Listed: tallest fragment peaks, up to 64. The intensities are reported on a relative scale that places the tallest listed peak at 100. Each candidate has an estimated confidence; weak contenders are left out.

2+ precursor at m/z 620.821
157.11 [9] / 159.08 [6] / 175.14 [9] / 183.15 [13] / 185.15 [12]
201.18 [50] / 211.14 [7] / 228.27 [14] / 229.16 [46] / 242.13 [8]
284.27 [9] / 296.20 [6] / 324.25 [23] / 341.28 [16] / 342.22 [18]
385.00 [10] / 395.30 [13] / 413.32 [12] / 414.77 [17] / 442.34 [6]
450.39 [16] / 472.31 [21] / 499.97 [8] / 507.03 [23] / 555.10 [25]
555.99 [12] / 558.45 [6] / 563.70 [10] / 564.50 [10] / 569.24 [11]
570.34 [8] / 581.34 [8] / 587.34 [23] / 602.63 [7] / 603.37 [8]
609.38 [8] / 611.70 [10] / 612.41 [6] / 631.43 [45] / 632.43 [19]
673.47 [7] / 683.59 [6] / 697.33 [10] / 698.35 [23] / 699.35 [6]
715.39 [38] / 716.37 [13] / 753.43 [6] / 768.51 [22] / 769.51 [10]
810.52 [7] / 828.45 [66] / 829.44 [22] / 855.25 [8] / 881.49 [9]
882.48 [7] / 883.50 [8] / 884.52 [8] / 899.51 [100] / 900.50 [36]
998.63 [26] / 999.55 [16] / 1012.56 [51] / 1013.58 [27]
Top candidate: EVIALQDMGHK, 0.99
Formula: C53H89N15O17S
Intensity explained: 60%
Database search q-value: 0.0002
Order not fixed by the main ion series: E1-V2, H10-K11
Annotated peaks: 201.18: a2; 211.14: b2-H2O; 229.16: b2; 284.27: y2; 324.25: b3-H2O or y3-NH3; 341.28: y3; 342.22: b3; 395.30: b4-H2O; 413.32: b4; 414.77: y7++; 450.39: y8++; 472.31: y4; 507.03: y9++; 587.34: y5; 697.33: y6-H2O; 698.35: y6-NH3; 699.35: y6-NH3 13C; 715.39: y6; 716.37: y6 13C; 810.52: y7-H2O; 828.45: y7; 829.44: y7 13C; 881.49: y8-H2O; 883.50: b8-NH3; 899.51: y8; 1012.56: y9; 1013.58: y9 13C

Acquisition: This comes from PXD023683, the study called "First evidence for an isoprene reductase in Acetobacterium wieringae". Experimental condition: organism: enrichment culture (Acetobacterium wieringae and Comamonas sp.); material: cells; medium: H2/bicarbonate minimal medium; treatment: no isoprene; time: 10 days. The digesting enzyme was trypsin. MS/MS on Orbitrap Fusion Lumos, fragmentation by HCD. Fragments were measured at unit resolution, so match them within 0.5 m/z.